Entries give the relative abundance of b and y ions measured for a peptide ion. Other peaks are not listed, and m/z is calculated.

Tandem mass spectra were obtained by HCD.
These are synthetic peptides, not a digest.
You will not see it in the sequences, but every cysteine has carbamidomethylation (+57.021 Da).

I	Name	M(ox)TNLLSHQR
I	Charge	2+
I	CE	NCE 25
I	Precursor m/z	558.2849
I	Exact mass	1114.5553
#M/Z	Relative intensity	annotation
175.119	127	y1
249.090	447	b2
303.178	234	y2
320.680	9	y5++
363.133	178	b3
377.222	11	y6++
434.243	192	y7++
440.236	247	y3
476.217	386	b4
484.767	73	y8++
527.268	999	y4
589.301	121	b5
640.353	817	y5
676.333	34	b6
753.437	327	y6
813.392	75	b7
867.480	539	y7
941.451	59	b8
968.527	119	y8
END

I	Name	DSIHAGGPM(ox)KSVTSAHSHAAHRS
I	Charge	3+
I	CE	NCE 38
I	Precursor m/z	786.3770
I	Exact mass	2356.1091
#M/Z	Relative intensity	annotation
262.151	108	y2
399.210	92	y3
451.721	170	y8++
453.209	660	b4
470.247	225	y4
524.246	401	b5
541.284	272	y5
581.268	234	b6
581.279	234	y11++
638.289	132	b7
678.343	452	y6
738.377	115	y14++
765.375	999	y7
902.434	404	y8
917.442	271	y18++
952.961	282	y19++
973.471	225	y9
1060.503	207	y10
1161.551	374	y11
END

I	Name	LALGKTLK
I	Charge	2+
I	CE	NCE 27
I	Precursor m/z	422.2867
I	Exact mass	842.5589
#M/Z	Relative intensity	annotation
147.113	351	y1
185.128	627	b2
260.197	43	y2
298.213	25	b3
330.226	342	y6++
361.245	57	y3
365.745	320	y7++
489.340	32	y4
546.361	443	y5
584.377	55	b6
659.445	999	y6
697.461	38	b7
730.482	420	y7
END

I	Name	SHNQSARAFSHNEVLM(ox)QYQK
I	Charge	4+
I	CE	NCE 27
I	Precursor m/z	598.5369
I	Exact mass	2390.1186
#M/Z	Relative intensity	annotation
147.113	183	y1
225.098	441	b2
275.171	59	y2
408.527	61	b11+++
438.235	70	y3
446.541	474	b12+++
489.556	999	b13+++
500.241	79	b9++
522.578	300	b14+++
543.757	147	b10++
560.273	131	b15+++
566.293	102	y4
609.285	132	b16+++
612.287	142	b11++
669.308	56	b12++
713.329	196	y5
723.016	318	y18+++
733.830	182	b13++
783.364	109	b14++
826.413	361	y6
839.906	75	b15++
925.481	125	y7
1054.524	52	y8
END